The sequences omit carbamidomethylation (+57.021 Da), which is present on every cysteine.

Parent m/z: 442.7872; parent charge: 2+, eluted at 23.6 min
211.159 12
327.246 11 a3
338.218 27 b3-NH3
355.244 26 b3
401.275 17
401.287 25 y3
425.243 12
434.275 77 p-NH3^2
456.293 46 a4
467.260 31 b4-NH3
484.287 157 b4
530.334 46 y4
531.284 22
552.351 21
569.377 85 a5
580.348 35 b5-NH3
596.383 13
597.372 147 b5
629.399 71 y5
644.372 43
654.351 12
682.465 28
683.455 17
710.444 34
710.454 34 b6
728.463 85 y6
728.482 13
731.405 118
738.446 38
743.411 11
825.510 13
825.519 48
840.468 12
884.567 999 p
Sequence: RVVEILR
Match probability: 99%
Molecular formula: C39H73N13O10
Matched intensity: 80%
Order taken from the database: none

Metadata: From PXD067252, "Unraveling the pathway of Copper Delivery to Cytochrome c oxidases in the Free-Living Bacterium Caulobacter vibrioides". Sample from Caulobacter vibrioides NA1000. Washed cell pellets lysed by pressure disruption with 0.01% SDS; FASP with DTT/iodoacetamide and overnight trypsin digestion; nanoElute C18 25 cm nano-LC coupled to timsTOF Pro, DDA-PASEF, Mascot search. Sample conditions: strain: NA1000; material: whole cells. Digest: trypsin. Mass spectrometer: timsTOF Pro.